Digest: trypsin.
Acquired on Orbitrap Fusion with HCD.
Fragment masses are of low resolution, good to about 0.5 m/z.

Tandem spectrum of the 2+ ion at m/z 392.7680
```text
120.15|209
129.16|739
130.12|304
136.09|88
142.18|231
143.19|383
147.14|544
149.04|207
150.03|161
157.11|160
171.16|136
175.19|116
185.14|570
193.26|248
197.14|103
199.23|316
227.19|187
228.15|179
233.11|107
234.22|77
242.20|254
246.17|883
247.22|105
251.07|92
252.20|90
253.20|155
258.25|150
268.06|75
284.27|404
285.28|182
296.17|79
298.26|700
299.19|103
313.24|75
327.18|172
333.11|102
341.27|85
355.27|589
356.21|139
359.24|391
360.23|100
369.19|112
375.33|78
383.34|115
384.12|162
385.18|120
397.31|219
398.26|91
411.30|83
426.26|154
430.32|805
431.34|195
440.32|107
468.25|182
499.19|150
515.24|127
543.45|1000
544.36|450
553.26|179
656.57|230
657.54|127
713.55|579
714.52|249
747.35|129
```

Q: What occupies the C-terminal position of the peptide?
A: That is lysine (K).

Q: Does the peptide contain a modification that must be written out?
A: No modifications to list.

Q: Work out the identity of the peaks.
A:
b2+ or y1-H2O+: 129.16
y1+: 147.14
b3+: 242.20
y2+: 246.17
y3-H2O+: 341.27
b4+: 355.27
b4+ iso1: 356.21
y3+: 359.24
y3+ iso1: 360.23
b5+: 426.26
y4+: 430.32
y4+ iso1: 431.34
y5+: 543.45
y5+ iso1: 544.36
y6+: 656.57
y6+ iso1: 657.54
y7+: 713.55
y7+ iso1: 714.52

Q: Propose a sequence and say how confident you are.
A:
1. AGLLAIVK | 99%

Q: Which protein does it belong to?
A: Protein FAM222B (FAM222B, Q8WU58), residues 99 to 106.

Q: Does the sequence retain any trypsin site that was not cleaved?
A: No site was missed.

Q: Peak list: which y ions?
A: y1, y2, y3, y4, y5, y6 and y7.

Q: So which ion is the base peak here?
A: m/z 543.45 is due to y5+, that is, the last 5 residues (LAIVK), charge 1+.